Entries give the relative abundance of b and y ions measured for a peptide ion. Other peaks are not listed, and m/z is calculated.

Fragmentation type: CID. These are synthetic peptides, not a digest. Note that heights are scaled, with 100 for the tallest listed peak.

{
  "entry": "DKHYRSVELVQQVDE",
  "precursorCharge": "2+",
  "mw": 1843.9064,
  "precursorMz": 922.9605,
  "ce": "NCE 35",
  "peaks": [[263.087,0.9,"y2"],[362.156,1.8,"y3"],[381.188,0.7,"b3"],[490.214,6.8,"y4"],[508.251,0.7,"b8++"],[544.251,2.1,"b4"],[564.793,3.0,"b9++"],[614.328,4.8,"b10++"],[618.273,12.2,"y5"],[651.338,0.6,"y11++"],[678.357,11.4,"b11++"],[700.353,6.2,"b5"],[717.341,5.4,"y6"],[742.386,46.5,"b12++"],[787.385,2.7,"b6"],[791.920,83.8,"b13++"],[801.400,32.3,"y13++"],[830.425,5.5,"y7"],[849.434,100.0,"b14++"],[865.447,25.3,"y14++"],[886.453,18.7,"b7"],[959.468,3.2,"y8"],[1015.496,19.8,"b8"],[1058.536,0.9,"y9"],[1128.580,26.6,"b9"],[1145.568,1.4,"y10"],[1227.648,70.7,"b10"],[1301.670,4.8,"y11"],[1355.707,20.6,"b11"],[1464.733,6.9,"y12"],[1483.765,2.0,"b12"],[1582.834,0.3,"b13"],[1601.792,2.5,"y13"],[1697.861,0.1,"b14"]]
}

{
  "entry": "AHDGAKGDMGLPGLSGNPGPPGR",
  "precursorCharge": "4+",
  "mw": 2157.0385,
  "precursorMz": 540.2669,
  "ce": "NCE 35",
  "peaks": [[165.100,0.1,"y3++"],[175.119,0.7,"y1"],[209.103,3.9,"b2"],[213.107,0.7,"b7+++"],[213.627,8.6,"y4++"],[226.598,0.5,"b5++"],[232.140,0.9,"y2"],[242.137,0.7,"y5++"],[290.646,80.5,"b6++"],[290.664,80.5,"y6++"],[295.129,0.5,"b9+++"],[314.136,0.8,"b10+++"],[319.156,0.3,"b7++"],[324.130,1.4,"b3"],[329.193,5.3,"y3"],[347.685,8.2,"y7++"],[376.196,3.9,"y8++"],[376.670,3.9,"b8++"],[381.152,0.8,"b4"],[384.182,0.4,"b12+++"],[403.189,0.8,"b13+++"],[419.712,4.7,"y9++"],[426.246,40.9,"y4"],[442.190,4.1,"b9++"],[452.189,3.6,"b5"],[469.894,17.9,"b15+++"],[476.254,1.9,"y10++"],[483.267,45.6,"y5"],[504.765,2.0,"y11++"],[527.243,100.0,"b11++"],[553.291,10.8,"y12++"],[559.267,8.9,"b18+++"],[575.769,1.7,"b12++"],[578.274,21.2,"b19+++"],[580.284,65.4,"b6"],[580.320,65.4,"y6"],[593.305,0.2,"y19+++"],[604.280,9.3,"b13++"],[609.833,3.6,"y13++"],[610.625,1.8,"b20+++"],[612.312,1.1,"y20+++"],[638.344,5.6,"y14++"],[642.976,0.8,"b21+++"],[660.822,55.4,"b14++"],[661.983,11.0,"b22+++"],[694.363,3.5,"y7"],[696.341,5.4,"y22+++"],[704.338,28.1,"b15++"],[732.849,25.7,"b16++"],[751.385,1.9,"y8"],[752.332,2.4,"b8"],[761.378,1.2,"y16++"],[789.870,88.7,"b17++"],[789.888,88.7,"y17++"],[838.396,1.7,"b18++"],[838.417,1.7,"y9"],[853.936,1.1,"y18++"],[866.907,4.3,"b19++"],[883.373,0.5,"b9"],[889.454,0.2,"y19++"],[915.434,0.1,"b20++"],[940.394,0.4,"b10"],[951.501,0.3,"y10"],[1053.478,4.7,"b11"]]
}

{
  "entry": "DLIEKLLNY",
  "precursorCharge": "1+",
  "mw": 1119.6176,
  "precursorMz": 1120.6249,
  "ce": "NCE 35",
  "peaks": [[342.202,4.0,"b3"],[409.208,1.0,"y3"],[471.245,14.0,"b4"],[522.292,1.6,"y4"],[599.340,18.2,"b5"],[650.387,16.1,"y5"],[712.424,70.5,"b6"],[779.430,15.1,"y6"],[825.508,100.0,"b7"],[892.514,4.5,"y7"],[939.551,56.8,"b8"],[1005.598,11.5,"y8"]]
}

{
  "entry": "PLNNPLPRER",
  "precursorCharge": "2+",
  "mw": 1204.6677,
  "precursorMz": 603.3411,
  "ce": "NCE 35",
  "peaks": [[175.119,18.1,"y1"],[211.144,13.9,"b2"],[304.162,7.9,"y2"],[325.187,22.0,"b3"],[335.703,1.6,"y5++"],[384.230,11.1,"y6++"],[439.230,42.8,"b4"],[441.251,23.2,"y7++"],[451.764,2.4,"b8++"],[460.263,3.8,"y3"],[498.273,55.0,"y8++"],[516.285,8.8,"b9++"],[536.283,9.8,"b5"],[554.815,42.1,"y9++"],[557.315,44.0,"y4"],[649.367,5.2,"b6"],[670.399,8.3,"y5"],[746.420,3.2,"b7"],[767.452,51.4,"y6"],[881.495,12.1,"y7"],[902.521,10.8,"b8"],[995.538,10.4,"y8"],[1031.563,100.0,"b9"],[1108.622,1.3,"y9"]]
}

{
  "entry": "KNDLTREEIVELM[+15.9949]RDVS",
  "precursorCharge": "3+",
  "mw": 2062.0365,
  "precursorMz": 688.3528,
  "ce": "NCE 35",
  "peaks": [[205.118,0.3,"y2"],[236.132,0.4,"b4++"],[243.145,2.0,"b2"],[312.145,2.2,"y5++"],[320.145,1.0,"y3"],[358.172,3.6,"b3"],[429.227,3.1,"b7++"],[433.208,1.7,"y7++"],[471.256,5.3,"b4"],[476.246,4.3,"y4"],[493.749,11.9,"b8++"],[539.284,4.1,"y9++"],[550.291,11.1,"b9++"],[572.304,6.9,"b5"],[599.825,21.5,"b10++"],[623.282,20.2,"y5"],[664.346,18.8,"b11++"],[668.327,6.7,"y11++"],[720.888,4.7,"b12++"],[728.405,3.7,"b6"],[736.366,9.4,"y6"],[746.377,4.2,"y12++"],[794.406,3.7,"b13++"],[796.901,8.7,"y13++"],[853.443,16.5,"y14++"],[857.448,3.9,"b7"],[865.408,16.7,"y7"],[872.457,3.8,"b14++"],[910.957,12.5,"y15++"],[929.970,6.5,"b15++"],[964.477,7.7,"y8"],[967.978,100.0,"y16++"],[979.504,16.8,"b16++"],[986.490,4.0,"b8"],[1077.561,3.3,"y9"],[1099.574,1.6,"b9"],[1198.643,2.0,"b10"],[1206.604,0.9,"y10"],[1327.685,0.1,"b11"],[1587.805,0.3,"b13"]]
}